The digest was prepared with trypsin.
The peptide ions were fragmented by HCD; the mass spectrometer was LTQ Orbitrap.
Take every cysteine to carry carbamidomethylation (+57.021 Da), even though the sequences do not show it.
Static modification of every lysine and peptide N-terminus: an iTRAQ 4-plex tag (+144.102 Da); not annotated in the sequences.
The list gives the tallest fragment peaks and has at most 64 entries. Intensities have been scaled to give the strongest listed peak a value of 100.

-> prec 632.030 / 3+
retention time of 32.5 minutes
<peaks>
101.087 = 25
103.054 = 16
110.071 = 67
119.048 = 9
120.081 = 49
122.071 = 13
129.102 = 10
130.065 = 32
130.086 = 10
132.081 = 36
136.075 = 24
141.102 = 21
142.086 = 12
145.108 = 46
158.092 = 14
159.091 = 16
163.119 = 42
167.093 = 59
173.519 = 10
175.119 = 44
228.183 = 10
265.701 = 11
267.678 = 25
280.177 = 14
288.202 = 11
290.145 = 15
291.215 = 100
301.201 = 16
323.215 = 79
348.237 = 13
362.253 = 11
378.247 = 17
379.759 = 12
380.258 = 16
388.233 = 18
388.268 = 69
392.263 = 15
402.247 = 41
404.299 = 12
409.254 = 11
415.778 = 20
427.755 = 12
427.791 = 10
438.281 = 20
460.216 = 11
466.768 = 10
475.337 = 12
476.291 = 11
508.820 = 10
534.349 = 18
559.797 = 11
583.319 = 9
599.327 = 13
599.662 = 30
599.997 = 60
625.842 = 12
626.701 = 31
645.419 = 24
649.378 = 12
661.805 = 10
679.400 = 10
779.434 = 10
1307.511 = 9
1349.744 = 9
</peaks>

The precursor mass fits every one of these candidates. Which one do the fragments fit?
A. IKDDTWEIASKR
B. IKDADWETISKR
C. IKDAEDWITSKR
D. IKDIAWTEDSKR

The answer is D. Totals of matched b and y ions: 6 for A, 6 for B, 6 for C and 8 for D.

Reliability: 0.99
Marked peaks: y1 (175.119); y3 (534.349); y3^2 (267.678); y4 (649.378); b2^2 (265.701); b3 (645.419); b3^2 (323.215); b4^2 (379.759); y1-17 (158.092); y8-18^2 (559.797); immonium W (159.091); tag ion (145.108)